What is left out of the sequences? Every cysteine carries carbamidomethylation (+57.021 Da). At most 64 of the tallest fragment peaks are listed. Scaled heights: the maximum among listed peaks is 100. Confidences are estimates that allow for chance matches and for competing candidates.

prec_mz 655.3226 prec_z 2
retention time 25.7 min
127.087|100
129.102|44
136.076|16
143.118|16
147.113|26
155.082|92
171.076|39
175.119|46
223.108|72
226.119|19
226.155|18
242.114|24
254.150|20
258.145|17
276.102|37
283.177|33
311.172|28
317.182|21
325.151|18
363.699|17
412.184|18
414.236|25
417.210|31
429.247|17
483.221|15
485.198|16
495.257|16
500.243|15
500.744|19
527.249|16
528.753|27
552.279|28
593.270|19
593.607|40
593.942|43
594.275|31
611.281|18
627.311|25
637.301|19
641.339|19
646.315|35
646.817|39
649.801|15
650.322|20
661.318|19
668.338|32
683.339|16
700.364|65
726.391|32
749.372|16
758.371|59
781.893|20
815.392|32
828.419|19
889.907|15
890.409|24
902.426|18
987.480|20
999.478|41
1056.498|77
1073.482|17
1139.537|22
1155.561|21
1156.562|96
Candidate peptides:
1) GPVGPSGPPGKDGTS (99%)
Modified residues: none
Monoisotopic mass: 1308.6310 Da
Mass error: -0.3 ppm
Share of listed intensity explained: 39%
Bonds covered: 7 of 14
Organism: Homo sapiens
Precursor neutral mass: 1308.631 Da
Order not shown by the fragments: G1-P2, P9-S15
Explained peaks:
661.32 y7
758.37 y8
815.39 y9
902.43 y10
999.48 y11
500.24 y11++
1056.50 y12
528.75 y12++
1155.56 y13
155.08 b2
254.15 b3
311.17 b4
495.26 b6
552.28 b7
127.09 a2
226.16 a3
283.18 a4
646.32 prec-H2O++
646.82 prec-NH3++
242.11 internal-GPS

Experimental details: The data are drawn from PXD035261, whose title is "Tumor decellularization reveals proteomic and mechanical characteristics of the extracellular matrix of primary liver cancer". Sample organism: Homo sapiens. Digestion: trypsin. Recorded with HCD fragmentation (instrument: Orbitrap Fusion Lumos).